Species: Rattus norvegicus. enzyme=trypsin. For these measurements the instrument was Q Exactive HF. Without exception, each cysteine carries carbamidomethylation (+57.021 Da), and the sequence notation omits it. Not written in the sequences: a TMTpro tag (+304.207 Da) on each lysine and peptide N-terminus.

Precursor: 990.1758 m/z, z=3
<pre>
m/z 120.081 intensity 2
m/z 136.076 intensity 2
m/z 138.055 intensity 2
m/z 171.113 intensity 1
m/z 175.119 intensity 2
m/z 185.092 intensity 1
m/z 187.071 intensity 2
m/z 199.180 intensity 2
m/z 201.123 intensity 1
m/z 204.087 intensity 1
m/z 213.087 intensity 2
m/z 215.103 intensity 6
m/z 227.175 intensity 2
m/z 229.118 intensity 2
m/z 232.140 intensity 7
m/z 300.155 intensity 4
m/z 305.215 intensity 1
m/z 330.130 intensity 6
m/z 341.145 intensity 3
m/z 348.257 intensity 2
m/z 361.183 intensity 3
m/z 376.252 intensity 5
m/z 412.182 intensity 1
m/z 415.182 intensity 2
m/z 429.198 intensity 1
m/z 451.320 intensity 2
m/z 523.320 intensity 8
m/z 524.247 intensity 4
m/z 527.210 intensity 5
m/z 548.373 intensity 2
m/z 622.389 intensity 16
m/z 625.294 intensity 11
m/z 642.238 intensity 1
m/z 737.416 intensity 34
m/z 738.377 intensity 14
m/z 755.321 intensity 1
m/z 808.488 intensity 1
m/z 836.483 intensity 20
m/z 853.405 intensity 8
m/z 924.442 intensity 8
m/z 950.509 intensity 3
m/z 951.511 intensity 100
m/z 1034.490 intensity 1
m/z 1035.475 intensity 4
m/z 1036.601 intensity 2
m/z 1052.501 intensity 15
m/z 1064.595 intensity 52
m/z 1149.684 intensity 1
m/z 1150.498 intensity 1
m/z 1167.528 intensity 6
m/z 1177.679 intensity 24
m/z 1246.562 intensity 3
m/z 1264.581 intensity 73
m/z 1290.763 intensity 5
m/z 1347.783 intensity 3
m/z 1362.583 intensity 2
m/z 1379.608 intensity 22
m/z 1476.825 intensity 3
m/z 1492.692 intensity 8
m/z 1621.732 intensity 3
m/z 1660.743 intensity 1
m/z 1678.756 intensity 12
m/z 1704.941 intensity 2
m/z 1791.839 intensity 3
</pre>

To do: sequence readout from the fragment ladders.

Since the precursor at m/z 990.1758 has charge 3+, its neutral mass is 2967.506 Da.

y series from the C-terminal end, starting value H2O + H+ (19.018):
y1 175.119: +156.101 = R
y2 232.140: +57.021 = G
y3 361.183: +129.043 = E
y4 524.247: +163.064 = Y
y5 625.294: +101.047 = T
y6 738.377: +113.083 = L/I
y7 853.405: +115.028 = D
y8 924.442: +71.037 = A
y9 1052.501: +128.059 = Q
y10 1167.528: +115.027 = D
y11 1264.581: +97.053 = P
y12 1379.608: +115.027 = D
y13 1492.692: +113.084 = L/I
y14 1621.732: +129.040 = E
y15 1678.756: +57.024 = G
y16 1791.839: +113.083 = L/I
How far from the last y ion to MH+? 1176.67 = a stretch of undetermined residues

b series | from N-terminus | start H+ (1.007):
b1 376.252: +375.245 = A with the terminal +304.21
b2 523.320: +147.068 = F
b3 622.389: +99.069 = V
b4 737.416: +115.027 = D
b5 836.483: +99.067 = V
b6 951.511: +115.028 = D
b7 1064.595: +113.084 = L/I
b8 1177.679: +113.084 = L/I
b9 1290.763: +113.084 = L/I
b10 1347.783: +57.020 = G
b11 1476.825: +129.042 = E
b13 1704.941: +228.116 = a gap, perhaps D + L/I, or E + V

The matching peptide is AFVDVDLLLGEIDPDQADITYEGR; 2967.504 Da is its calculated mass. The steps do not tell L from I, so the letters chosen there are not shown by the ladders.

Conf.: very strong, 99%
Identified fragments: b6 (951.511), y11 (1264.581), b7 (1064.595), b4 (737.416), b8 (1177.679), y12 (1379.608), b5 (836.483), b3 (622.389), y9 (1052.501), y6 (738.377), y15 (1678.756), y5 (625.294), b2 (523.320), y13 (1492.692), y8 (924.442), y7 (853.405), y2 (232.140), internal DVD (330.130), internal VD (215.103), y10 (1167.528), b9 (1290.763), internal PDQAD (527.210), b1 (376.252), y4 (524.247), y9-NH3 (1035.475), internal LGE (300.155), y11-H2O (1246.562), y3 (361.183), internal PDQ (341.145), y16 (1791.839), b11 (1476.825), b10 (1347.783), y14 (1621.732), internal GE (187.071), internal DP (213.087), a7 (1036.601), b13 (1704.941), y1 (175.119), imm. F (120.081), a1 (348.257), internal DL (229.118), internal GEID (415.182), imm. Y (136.076), internal LL (227.175), y12-NH3 (1362.583), internal LL-CO (199.180), internal PDQA (412.182), tag ion (305.215), internal VDVD (429.198), y9-H2O (1034.490), y15-H2O (1660.743), internal LG (171.113), y10-NH3 (1150.498), internal DP-CO (185.092), internal DL-CO (201.123), a8 (1149.684), a5 (808.488)